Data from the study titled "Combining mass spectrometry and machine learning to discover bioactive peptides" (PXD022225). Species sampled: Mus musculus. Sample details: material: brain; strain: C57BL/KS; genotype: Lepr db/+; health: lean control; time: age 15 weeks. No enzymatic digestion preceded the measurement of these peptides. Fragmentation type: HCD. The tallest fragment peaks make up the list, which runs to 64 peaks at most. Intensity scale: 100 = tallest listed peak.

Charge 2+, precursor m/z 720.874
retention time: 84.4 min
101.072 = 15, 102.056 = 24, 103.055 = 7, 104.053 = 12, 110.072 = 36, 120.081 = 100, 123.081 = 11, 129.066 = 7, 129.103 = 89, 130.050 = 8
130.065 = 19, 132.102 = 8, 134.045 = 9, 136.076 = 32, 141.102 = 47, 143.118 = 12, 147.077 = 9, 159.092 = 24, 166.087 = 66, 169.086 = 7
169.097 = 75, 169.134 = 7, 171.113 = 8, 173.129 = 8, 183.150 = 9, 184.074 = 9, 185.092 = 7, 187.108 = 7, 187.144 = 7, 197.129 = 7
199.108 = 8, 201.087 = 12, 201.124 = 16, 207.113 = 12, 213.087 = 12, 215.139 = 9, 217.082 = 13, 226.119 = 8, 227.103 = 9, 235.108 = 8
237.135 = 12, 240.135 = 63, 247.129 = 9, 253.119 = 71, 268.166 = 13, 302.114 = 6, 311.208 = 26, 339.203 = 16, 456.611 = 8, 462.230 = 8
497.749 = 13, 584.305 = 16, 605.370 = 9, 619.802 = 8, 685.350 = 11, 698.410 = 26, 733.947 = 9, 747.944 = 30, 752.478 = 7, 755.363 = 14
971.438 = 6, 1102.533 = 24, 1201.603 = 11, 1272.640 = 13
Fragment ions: y(1) 132.102; y(2) 247.129; y(5) 584.305; y(9) 1102.533; y(10) 1201.603; y(11) 1272.640; y(12)(2+) 685.350; b(2) 169.097; b(3) 240.135; b(4) 339.203; b(9)(2+) 497.749; a(2) 141.102; a(4) 311.208; int. PAV 268.166; immonium Q 101.072; immonium H 110.072; immonium F 120.081; immonium W 159.092
ID: APAVGQFWHVTDL
Conf.: almost certain
Modifications: none | Chemical formula: C68H97N17O18 | Bond coverage: 8 of 12 | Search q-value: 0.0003 | Source protein: Cyclic GMP-AMP phosphodiesterase SMPDL3A (Smpdl3a, P70158) | Protein positions: 31-43 | Observed mass: 1439.733 Da | Stretches of unproven order: G5-W8, V10-T11